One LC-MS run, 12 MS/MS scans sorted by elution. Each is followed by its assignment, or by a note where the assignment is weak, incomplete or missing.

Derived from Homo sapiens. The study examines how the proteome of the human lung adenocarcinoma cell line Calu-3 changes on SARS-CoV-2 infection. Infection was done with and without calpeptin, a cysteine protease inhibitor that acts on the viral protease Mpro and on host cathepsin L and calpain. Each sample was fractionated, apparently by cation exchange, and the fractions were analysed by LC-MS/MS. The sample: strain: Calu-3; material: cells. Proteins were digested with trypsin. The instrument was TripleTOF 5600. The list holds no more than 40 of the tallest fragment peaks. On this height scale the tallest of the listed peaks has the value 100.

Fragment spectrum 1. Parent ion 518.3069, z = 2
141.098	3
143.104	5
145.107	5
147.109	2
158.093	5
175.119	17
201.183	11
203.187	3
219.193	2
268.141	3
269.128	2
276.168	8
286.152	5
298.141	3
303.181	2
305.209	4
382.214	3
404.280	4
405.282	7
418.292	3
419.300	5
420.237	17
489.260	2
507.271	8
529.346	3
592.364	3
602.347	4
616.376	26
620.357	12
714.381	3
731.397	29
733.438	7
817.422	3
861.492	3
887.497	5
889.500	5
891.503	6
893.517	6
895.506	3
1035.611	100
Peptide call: (+304.21)-DSLALGR
Confidence in the match: tentative
Close rivals: (+304.21)-DSLLAGR (tentative)
The order of two neighbouring residues is in doubt.
Ion assignments for the leading candidate: 158.093 y1-NH3; 175.119 y1; 420.237 b1; 489.260 b2-H2O; 507.271 b2; 529.346 y5; 592.364 a3; 602.347 b3-H2O; 616.376 y6; 620.357 b3; 861.492 b6; 1035.611 p

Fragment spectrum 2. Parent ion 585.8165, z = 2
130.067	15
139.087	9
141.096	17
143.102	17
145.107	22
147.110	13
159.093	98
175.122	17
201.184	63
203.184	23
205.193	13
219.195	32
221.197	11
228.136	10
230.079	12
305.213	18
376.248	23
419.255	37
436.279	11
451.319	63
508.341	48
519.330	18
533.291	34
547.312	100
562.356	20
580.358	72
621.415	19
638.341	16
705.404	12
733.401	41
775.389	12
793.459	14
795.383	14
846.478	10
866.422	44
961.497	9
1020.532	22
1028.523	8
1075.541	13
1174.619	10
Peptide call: (+304.21)-AFDMINR
Confidence in the match: fairly confident
Mods: an iTRAQ 8-plex tag on the N-terminus | Intensity explained: 11% | Taxon: Homo sapiens | Order taken from the database: F2-D3, M4-N6
Ion assignments: 175.122 y1; 305.213 whole tag; 376.248 b1; 533.291 y4; 638.341 b3; 795.383 y6

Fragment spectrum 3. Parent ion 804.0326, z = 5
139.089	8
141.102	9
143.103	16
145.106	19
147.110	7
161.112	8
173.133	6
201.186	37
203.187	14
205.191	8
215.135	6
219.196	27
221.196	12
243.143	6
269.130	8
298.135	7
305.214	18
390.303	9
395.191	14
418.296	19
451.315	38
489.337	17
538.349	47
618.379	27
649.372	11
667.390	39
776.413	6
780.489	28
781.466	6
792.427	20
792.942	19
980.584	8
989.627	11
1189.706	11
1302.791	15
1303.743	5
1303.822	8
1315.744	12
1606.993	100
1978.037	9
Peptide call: (+304.21)-TGQEYK(+304.21)PGNPPAEIGQNISSNSSASILESK(+304.21)
Confidence in the match: fairly confident
Mods: an iTRAQ 8-plex tag on the N-terminus, an iTRAQ 8-plex tag on K6 and an iTRAQ 8-plex tag on K30 | Intensity explained: 35% | Taxon: Homo sapiens | Order taken from the database: T1-K6, P7-N9, P10-E13, I14-A24, S25-I26
Ion assignments: 305.214 whole tag; 395.191 internal PPAE; 451.315 y1; 538.349 y2; 649.372 y3-H2O; 667.390 y3; 780.489 y4; 792.427 b9^2; 980.584 y6; 1315.744 b6; 1978.037 b13

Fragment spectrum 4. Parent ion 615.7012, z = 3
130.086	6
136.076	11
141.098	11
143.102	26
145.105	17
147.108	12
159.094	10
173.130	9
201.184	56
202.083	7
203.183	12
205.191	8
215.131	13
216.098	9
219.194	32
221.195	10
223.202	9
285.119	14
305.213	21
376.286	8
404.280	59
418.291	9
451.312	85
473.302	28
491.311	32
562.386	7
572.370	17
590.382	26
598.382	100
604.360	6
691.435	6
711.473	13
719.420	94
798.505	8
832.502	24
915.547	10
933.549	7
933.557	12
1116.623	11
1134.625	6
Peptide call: (+304.21)-VSVELTNSLFK(+304.21)
Confidence in the match: confident
Mods: an iTRAQ 8-plex tag on the N-terminus and an iTRAQ 8-plex tag on K11 | Intensity explained: 67% | Taxon: Homo sapiens | Order taken from the database: none
Ion assignments: 202.083 internal NS; 216.098 internal TN; 305.213 whole tag; 376.286 a1; 404.280 b1; 451.312 y1; 473.302 b2-H2O; 491.311 b2; 562.386 a3; 572.370 b3-H2O; 590.382 b3; 598.382 y2; 711.473 y3; 719.420 b4; 798.505 y4; 832.502 b5; 915.547 b6-H2O; 933.557 b6; 1116.623 b8-H2O; 1134.625 b8

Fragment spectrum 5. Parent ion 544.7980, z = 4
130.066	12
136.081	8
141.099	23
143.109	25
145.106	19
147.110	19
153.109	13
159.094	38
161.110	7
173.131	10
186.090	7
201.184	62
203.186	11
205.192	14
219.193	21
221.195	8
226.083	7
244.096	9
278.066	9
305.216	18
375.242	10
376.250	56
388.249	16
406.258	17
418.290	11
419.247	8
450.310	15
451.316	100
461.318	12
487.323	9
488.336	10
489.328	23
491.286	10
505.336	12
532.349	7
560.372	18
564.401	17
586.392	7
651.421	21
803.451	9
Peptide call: (+304.21)-AIANEC(+45.99)QANFISIK(+304.21)
Confidence in the match: confident
Mods: an iTRAQ 8-plex tag on the N-terminus, methylthio (MMTS) blocking on C6 and an iTRAQ 8-plex tag on K14 | Intensity explained: 34% | Taxon: Homo sapiens | Order taken from the database: N4-E5, C6-I11
Ion assignments: 376.250 b1; 451.316 y1; 489.328 b2; 560.372 b3; 564.401 y2; 651.421 y3; 803.451 b5

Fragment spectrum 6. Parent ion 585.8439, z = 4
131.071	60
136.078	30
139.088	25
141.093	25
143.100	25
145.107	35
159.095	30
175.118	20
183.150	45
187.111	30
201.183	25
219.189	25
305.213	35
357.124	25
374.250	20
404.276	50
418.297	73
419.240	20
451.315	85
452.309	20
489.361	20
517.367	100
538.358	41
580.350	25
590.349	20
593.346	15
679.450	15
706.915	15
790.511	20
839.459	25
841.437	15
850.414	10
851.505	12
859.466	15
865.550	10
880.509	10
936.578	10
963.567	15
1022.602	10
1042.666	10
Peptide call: (+304.21)-VLPVGDEVVGIVGYTSK(+304.21)
Confidence in the match: fairly confident
Mods: an iTRAQ 8-plex tag on the N-terminus and an iTRAQ 8-plex tag on K17 | Intensity explained: 34% | Taxon: Homo sapiens | Order taken from the database: P3-V12, G13-T15
Ion assignments: 136.078 imm Y; 305.213 whole tag; 404.276 b1; 451.315 y1; 489.361 a2; 517.367 b2; 538.358 y2; 859.466 y5

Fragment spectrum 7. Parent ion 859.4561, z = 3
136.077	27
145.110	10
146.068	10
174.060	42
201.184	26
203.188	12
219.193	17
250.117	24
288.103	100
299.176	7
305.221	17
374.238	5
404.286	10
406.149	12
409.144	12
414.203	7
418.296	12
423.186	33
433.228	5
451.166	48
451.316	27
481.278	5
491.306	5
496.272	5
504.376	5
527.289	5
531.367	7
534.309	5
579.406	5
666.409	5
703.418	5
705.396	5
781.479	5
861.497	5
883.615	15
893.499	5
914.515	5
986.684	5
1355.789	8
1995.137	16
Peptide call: (+42.01)-MNYMPGTASLIEDIDK(+304.21)K(+304.21)
Confidence in the match: fairly confident
Mods: acetylation on the N-terminus, an iTRAQ 8-plex tag on K16 and an iTRAQ 8-plex tag on K17 | Intensity explained: 49% | Taxon: Homo sapiens | Order taken from the database: P5-I11, E12-D15
Ion assignments: 136.077 imm Y; 174.060 b1; 288.103 b2; 451.166 b3; 451.316 y1; 491.306 y3-NH3^2; 883.615 y2; 1355.789 y6; 1995.137 y13

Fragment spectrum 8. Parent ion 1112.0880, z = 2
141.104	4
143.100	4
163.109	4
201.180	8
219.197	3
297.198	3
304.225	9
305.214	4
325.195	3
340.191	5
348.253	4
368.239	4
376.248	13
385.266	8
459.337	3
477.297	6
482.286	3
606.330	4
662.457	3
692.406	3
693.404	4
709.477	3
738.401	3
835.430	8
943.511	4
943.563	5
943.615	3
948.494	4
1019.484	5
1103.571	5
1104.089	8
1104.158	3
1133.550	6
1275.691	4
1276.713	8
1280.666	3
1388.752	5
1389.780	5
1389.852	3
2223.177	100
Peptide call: (+304.21)-ATENDIANFFSPLNPIR
Confidence in the match: fairly confident
Mods: an iTRAQ 8-plex tag on the N-terminus | Intensity explained: 55% | Taxon: Homo sapiens | Order taken from the database: N4-D5, A7-F9, F10-R17
Ion assignments: 305.214 whole tag; 348.253 a1; 376.248 b1; 477.297 b2; 606.330 b3; 692.406 y6-NH3; 948.494 b6; 1103.571 p-NH3^2; 1275.691 y11; 1280.666 b9; 1388.752 y12; 2223.177 p

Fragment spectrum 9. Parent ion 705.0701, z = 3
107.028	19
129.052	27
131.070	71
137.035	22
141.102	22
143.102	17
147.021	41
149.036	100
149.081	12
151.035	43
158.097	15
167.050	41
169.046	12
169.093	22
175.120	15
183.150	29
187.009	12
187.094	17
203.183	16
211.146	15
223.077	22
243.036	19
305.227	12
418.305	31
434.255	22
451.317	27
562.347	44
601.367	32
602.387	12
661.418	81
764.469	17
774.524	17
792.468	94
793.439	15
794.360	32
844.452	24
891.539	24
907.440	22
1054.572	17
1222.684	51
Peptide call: (+304.21)-LSGVMVPAPIQDLEALR
Confidence in the match: confident
Mods: an iTRAQ 8-plex tag on the N-terminus | Intensity explained: 36% | Taxon: Homo sapiens | Order taken from the database: S2-G3, P7-A8, P9-I10, Q11-D12, L13-L16
Ion assignments: 175.120 y1; 418.305 b1; 562.347 b3; 601.367 y5; 661.418 b4; 764.469 a5; 792.468 b5; 844.452 y7; 891.539 b6; 1054.572 y9; 1222.684 y11

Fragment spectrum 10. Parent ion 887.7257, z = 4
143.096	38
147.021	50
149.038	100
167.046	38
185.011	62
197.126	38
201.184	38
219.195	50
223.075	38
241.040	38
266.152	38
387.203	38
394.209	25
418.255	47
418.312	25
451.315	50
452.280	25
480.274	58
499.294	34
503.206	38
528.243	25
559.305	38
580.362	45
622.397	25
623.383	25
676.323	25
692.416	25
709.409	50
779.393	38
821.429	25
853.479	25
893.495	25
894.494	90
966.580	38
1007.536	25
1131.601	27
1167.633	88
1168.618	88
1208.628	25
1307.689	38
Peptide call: (+304.21)-FGLSSGLSNPVSLTPFQFGVSNLGQEEK(+304.21)
Confidence in the match: fairly confident
Mods: an iTRAQ 8-plex tag on the N-terminus and an iTRAQ 8-plex tag on K28 | Intensity explained: 28% | Taxon: Homo sapiens | Order taken from the database: G2-L3, S5-G6, L7-N9, P10-G19, S21-L23, G24-E26
Ion assignments: 451.315 y1; 452.280 b1; 580.362 y2; 622.397 b3; 709.409 b4; 853.479 b6; 894.494 y5; 1167.633 b9; 1208.628 y8; 1307.689 y9

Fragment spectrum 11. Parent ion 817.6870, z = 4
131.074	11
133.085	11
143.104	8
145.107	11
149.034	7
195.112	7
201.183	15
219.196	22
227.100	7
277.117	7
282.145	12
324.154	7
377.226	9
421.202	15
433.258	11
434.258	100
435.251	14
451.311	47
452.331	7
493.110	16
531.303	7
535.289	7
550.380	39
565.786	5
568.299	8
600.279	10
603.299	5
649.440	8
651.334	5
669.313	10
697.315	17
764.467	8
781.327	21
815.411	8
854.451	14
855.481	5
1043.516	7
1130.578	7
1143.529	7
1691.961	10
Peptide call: (+304.21)-EPPPEFEFIADPPSISAFDLDVVK(+304.21)
Confidence in the match: fairly confident
Mods: an iTRAQ 8-plex tag on the N-terminus and an iTRAQ 8-plex tag on K24 | Intensity explained: 54% | Taxon: Homo sapiens | Order taken from the database: P3-E5, F6-E7, F8-D11, P12-L20
Ion assignments: 195.112 internal PP; 227.100 internal PE; 277.117 internal EF; 282.145 internal PPS; 324.154 internal PPE; 434.258 b1; 451.311 y1; 531.303 b2; 550.380 y2; 649.440 y3; 697.315 internal PPPEFE; 764.467 y4; 854.451 b5; 1130.578 b7; 1691.961 y13

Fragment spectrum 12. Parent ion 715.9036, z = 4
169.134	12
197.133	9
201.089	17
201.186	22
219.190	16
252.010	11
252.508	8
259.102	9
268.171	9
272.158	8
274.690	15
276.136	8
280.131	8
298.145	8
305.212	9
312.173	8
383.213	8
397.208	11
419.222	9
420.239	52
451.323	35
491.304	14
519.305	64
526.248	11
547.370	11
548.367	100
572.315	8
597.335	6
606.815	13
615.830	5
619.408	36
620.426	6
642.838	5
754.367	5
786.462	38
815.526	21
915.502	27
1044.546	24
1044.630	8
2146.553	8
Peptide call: (+304.21)-DVPVAEEVSALFAGELNPVAPK(+304.21)
Confidence in the match: fairly confident
Mods: an iTRAQ 8-plex tag on the N-terminus and an iTRAQ 8-plex tag on K22 | Intensity explained: 66% | Taxon: Homo sapiens | Order taken from the database: P3-A5, V8-N17, P18-V19
Ion assignments: 272.158 internal SAL; 274.690 y2^2; 305.212 whole tag; 397.208 internal PVAE; 420.239 b1; 451.323 y1; 491.304 a2; 519.305 b2; 526.248 internal PVAEE; 548.367 y2; 619.408 y3; 786.462 b5; 815.526 y5; 915.502 b6; 1044.546 b7